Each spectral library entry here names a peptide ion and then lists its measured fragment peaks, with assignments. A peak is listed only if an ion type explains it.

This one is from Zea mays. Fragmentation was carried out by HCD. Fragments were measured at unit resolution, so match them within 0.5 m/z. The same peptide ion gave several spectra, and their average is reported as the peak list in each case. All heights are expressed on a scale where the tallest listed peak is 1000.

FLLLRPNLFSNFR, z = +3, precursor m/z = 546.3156
[120.13, 1000] <Imm-F>
[158.05, 27] <y1-NH3+>
[175.12, 90] <y1+>
[233.15, 498] <a2+>
[261.11, 141] <b2+>
[305.09, 32] <y2-NH3+>
[383.28, 94] <y6-H2O++>
[523.22, 85] <y4+>
[524.32, 26] <y4+ iso1>
[575.96, 104] <y9++>
[632.53, 448] <y10++>
[670.27, 59] <y5+>
[688.83, 981] <y11++>
[745.62, 484] <y12++>
[854.53, 50] <b7+>
[897.39, 27] <y7+>
[977.44, 30] <y8-NH3+>
[994.49, 249] <y8+>
[995.49, 135] <y8+ iso1>
Match probability: 0.99

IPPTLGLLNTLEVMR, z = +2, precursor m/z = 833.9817
[534.43, 43] <y4+>
[551.48, 53] <a6+>
[664.54, 38] <a7+>
[729.21, 195] <y13++>
[844.53, 12] <y7-H2O+>
[845.55, 28] <y7-NH3+>
[862.56, 240] <y7+>
[958.65, 15] <y8-NH3+>
[975.63, 280] <y8+>
[1020.70, 11] <b10+>
[1088.72, 122] <y9+>
[1089.73, 43] <y9+ iso1>
[1258.80, 192] <y11+>
[1341.83, 15] <y12-H2O+>
[1359.85, 145] <y12+>
[1360.85, 63] <y12+ iso1>
[1438.91, 40] <y13-H2O+>
[1456.94, 1000] <y13+>
[1457.90, 484] <y13+ iso1>
[1553.99, 22] <y14+>
Match probability: 0.99